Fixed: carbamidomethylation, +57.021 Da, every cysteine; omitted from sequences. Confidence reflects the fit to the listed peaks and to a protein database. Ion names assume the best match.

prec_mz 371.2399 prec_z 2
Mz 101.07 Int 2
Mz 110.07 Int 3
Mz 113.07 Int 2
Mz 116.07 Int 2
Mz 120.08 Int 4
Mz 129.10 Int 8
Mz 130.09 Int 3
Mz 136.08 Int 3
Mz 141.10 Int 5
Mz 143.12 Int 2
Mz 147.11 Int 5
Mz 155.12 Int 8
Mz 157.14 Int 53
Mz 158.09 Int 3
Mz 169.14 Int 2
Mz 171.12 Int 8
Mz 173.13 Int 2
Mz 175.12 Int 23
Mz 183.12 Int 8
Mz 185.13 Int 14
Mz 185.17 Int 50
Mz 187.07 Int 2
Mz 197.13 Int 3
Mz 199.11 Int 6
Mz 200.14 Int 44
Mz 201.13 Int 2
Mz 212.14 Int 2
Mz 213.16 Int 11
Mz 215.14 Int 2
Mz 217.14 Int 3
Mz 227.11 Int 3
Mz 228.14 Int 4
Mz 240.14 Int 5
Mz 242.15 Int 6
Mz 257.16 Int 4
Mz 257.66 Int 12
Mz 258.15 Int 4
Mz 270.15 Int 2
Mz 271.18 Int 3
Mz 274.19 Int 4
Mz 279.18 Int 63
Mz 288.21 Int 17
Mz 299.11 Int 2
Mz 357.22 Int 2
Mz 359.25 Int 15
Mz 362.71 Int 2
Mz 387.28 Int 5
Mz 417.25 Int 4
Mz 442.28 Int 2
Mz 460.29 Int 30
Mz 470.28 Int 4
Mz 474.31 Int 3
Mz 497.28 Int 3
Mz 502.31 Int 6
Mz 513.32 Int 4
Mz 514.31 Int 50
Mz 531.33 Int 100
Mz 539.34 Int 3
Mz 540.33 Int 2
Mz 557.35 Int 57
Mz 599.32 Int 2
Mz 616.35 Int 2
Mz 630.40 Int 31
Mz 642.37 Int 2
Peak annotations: 279.18 is y5++, 557.35 is y5, 157.14 is a2, 460.29 is y4, 175.12 is y1, 288.21 is y2, 359.25 is y3, 185.13 is b2, 158.09 is y1-NH3, 271.18 is y2-NH3, 539.34 is y5-H2O, 540.33 is y5-NH3, 442.28 is y4-H2O, 270.15 is internal PTA
Call: AIPTALR
Confidence in the match: 0.98
Other contenders: none close
PTMs: none
Elemental formula: C33H60N10O9
Mass error: +14.5 ppm
Intensity explained: 39%
Cleavages seen: 5 of 6
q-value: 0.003
Protein match: HTH cro/C1-type domain-containing protein (BTBSAS_10123, A0A1D2LX34)
Protein positions: 147-153
Observed mass: 740.465 Da

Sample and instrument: Sample details: material: bacterial cells; medium: meat simulation medium; time: exponential growth phase. The peptides come from proteins digested with trypsin. Acquisition details: instrument Q Exactive HF-X, fragmentation HCD.